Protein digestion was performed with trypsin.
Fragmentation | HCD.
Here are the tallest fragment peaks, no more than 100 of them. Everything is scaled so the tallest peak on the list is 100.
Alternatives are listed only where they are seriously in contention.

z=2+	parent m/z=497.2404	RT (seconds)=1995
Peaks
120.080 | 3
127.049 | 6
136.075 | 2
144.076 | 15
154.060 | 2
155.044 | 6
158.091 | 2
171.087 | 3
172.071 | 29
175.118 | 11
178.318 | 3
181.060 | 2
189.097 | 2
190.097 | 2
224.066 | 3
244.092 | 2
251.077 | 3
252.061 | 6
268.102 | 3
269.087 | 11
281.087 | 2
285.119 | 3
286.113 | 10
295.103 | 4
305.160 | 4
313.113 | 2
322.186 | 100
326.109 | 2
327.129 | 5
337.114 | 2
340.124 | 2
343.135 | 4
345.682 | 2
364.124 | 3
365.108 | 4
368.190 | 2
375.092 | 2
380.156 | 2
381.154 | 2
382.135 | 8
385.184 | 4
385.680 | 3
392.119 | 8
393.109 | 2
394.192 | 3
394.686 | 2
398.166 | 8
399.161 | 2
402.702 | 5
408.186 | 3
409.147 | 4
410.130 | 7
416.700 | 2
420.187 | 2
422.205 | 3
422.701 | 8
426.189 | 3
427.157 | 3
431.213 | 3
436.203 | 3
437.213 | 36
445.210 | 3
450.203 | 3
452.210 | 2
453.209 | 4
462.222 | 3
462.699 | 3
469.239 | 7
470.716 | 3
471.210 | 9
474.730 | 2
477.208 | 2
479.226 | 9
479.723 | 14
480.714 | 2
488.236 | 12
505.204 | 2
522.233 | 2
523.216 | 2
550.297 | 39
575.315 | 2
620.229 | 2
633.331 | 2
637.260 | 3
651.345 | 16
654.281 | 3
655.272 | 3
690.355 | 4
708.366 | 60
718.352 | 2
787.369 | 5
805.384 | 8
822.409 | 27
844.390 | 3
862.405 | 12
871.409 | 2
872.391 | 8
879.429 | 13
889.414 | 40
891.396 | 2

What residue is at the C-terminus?
That is arginine (R).

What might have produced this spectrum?
NGNGTIDFR (confident, 99%)

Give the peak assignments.
120.080 is Imm-F | 144.076 is a2 | 154.060 is b2-H2O | 155.044 is b2-NH3 | 158.091 is y1-NH3 | 172.071 is b2 | 175.118 is y1 | 268.102 is b3-H2O | 269.087 is b3-NH3 | 286.113 is b3 | 305.160 is y2-NH3 | 322.186 is y2 | 326.109 is b4-NH3 | 343.135 is b4 | 345.682 is y6-H2O 2+ | 402.702 is y7-H2O 2+ | 420.187 is y3-NH3 | 427.157 is b5-NH3 | 431.213 is y8-H2O 2+ | 437.213 is y3 | 488.236 is parent-H2O 2+ | 550.297 is y4 | 633.331 is y5-H2O | 651.345 is y5 | 654.281 is b7-H2O | 655.272 is b7-NH3 | 690.355 is y6-H2O | 708.366 is y6 | 805.384 is y7-NH3 | 822.409 is y7 | 862.405 is y8-NH3 | 879.429 is y8

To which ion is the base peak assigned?
What appears at m/z 322.186 is y2, namely the last 2 residues (FR), charge 1+.

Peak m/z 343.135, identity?
m/z 343.135 corresponds to b4, i.e. the first 4 residues (NGNG), charge 1+.

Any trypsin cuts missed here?
No missed sites.